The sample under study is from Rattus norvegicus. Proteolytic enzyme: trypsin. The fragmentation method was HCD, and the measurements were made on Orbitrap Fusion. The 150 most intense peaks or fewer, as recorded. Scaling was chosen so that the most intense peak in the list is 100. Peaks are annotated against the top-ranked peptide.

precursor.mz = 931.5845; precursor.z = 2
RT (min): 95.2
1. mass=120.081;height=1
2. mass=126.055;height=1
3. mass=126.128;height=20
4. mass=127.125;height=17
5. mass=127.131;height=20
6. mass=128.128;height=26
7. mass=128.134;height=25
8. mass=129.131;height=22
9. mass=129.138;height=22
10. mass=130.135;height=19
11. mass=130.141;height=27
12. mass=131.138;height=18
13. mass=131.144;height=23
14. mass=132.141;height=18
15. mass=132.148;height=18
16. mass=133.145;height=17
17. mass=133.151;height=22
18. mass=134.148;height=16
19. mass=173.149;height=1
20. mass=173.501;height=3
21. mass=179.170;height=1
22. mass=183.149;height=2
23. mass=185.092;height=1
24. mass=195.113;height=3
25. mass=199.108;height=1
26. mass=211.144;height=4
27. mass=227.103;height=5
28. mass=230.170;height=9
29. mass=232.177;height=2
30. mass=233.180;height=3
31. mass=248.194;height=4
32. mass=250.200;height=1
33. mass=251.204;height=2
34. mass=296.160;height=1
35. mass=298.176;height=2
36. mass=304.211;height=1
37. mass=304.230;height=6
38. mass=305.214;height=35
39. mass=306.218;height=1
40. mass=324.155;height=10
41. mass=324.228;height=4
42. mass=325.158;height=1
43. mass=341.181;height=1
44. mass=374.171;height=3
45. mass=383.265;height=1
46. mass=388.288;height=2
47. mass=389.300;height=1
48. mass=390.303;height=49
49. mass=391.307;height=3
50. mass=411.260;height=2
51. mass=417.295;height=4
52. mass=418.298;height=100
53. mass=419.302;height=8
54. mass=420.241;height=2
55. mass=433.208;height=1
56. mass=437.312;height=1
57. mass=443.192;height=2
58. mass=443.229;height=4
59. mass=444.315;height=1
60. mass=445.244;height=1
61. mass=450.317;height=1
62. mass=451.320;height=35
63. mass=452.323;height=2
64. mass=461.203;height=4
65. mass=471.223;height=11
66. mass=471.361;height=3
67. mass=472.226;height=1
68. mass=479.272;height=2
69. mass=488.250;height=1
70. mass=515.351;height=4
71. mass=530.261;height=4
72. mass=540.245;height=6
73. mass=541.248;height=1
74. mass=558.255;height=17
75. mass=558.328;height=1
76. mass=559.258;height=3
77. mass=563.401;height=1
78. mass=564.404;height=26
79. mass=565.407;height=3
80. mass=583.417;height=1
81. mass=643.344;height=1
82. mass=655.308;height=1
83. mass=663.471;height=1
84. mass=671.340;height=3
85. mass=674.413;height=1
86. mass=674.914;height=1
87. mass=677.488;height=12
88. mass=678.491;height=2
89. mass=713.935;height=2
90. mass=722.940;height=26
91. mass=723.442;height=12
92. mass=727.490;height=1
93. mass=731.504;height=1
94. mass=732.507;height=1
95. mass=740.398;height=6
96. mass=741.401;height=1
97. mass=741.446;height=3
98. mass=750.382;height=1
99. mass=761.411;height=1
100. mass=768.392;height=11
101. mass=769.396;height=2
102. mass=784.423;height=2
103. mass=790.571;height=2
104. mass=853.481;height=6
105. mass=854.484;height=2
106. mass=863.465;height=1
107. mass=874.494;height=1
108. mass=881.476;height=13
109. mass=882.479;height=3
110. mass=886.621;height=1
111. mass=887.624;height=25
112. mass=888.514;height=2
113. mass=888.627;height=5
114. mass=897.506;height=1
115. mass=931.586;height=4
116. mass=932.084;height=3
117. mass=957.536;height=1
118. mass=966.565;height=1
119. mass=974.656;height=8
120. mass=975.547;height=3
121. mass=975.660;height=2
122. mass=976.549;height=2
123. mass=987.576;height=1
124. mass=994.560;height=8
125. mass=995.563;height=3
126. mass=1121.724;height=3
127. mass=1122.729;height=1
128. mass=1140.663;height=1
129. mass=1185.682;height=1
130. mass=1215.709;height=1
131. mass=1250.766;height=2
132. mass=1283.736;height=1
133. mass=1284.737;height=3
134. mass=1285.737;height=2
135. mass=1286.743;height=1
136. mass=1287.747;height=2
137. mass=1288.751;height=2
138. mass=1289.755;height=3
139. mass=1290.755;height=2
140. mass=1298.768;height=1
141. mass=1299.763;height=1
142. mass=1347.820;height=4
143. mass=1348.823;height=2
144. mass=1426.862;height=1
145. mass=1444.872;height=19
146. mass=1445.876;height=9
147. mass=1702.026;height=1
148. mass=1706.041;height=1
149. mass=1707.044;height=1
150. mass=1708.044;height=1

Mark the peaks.
418.298 = b1 | 390.303 = a1 | 451.320 = y1 | 305.214 = whole tag | 130.141 = reporter | 564.404 = y2 | 128.128 = reporter | 722.940 = y10++ | 887.624 = y5 | 128.134 = reporter | 131.144 = reporter | 129.131 = reporter | 129.138 = reporter | 133.151 = reporter | 127.131 = reporter | 126.128 = reporter | 130.135 = reporter | 1444.872 = y10 | 132.141 = reporter | 132.148 = reporter | 131.138 = reporter | 133.145 = reporter | 127.125 = reporter | 558.255 = PPEFS internal | 134.148 = reporter | 723.442 = y10++ M+1 | 677.488 = y3 | 471.223 = PPEF internal | 324.155 = PPE internal | 1445.876 = y10 M+1 | 974.656 = y6 | 419.302 = b1 M+1 | 227.103 = PE internal | 888.627 = y5 M+1 | 324.228 = PLI internal | 1347.820 = y9 | 211.144 = PL internal | 515.351 = b2 | 461.203 = PEFS internal | 931.586 = p++ | 1121.724 = y7 | 975.547 = b6 | 741.446 = b4 | 559.258 = PPEFS internal M+1 | 374.171 = PEF internal | 671.340 = PEFSPL internal | 195.113 = PP internal | 391.307 = a1 M+1 | 565.407 = y2 M+1 | 932.084 = p++ M+1 | 452.323 = y1 M+1 | 298.176 = SPL internal | 678.491 = y3 M+1 | 888.514 = b5 | 1250.766 = y8 | 183.149 = PL-CO internal | 411.260 = SPLI internal | 713.935 = y10-H2O++ | 790.571 = y4 | 1348.823 = y9 M+1 | 976.549 = b6 M+1 | 975.660 = y6 M+1 | 957.536 = b6-H2O | 199.108 = PE-CO internal | 1122.729 = y7 M+1 | 674.413 = y9++ | 655.308 = PPEFSP internal | 1298.768 = b9 | 1426.862 = y10-H2O | 120.081 = imm(F) | 437.312 = PLII internal | 1185.682 = b8 | 472.226 = PPEF internal M+1 | 444.315 = y5++ | 306.218 = whole tag M+1 | 674.914 = y9++ M+1 | 185.092 = SP internal | 445.244 = FSPL internal | 1299.763 = b9 M+1 | 325.158 = PPE internal M+1

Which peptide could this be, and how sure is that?
[TMTpro]-LPPEFSPLIIK[TMTpro]
Confidence: 0.99

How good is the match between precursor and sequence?
m/z calculated: 931.5860. Resulting error: -1.6 ppm.

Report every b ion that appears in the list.
b1, b2, b4, b5, b6, b8 and b9.

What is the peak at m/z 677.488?
m/z 677.488 is assigned as y3, that is, the last 3 residues (IIK), charge 1+.

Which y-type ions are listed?
y1, y2, y3, y4, y5, y6, y7, y8, y9 and y10.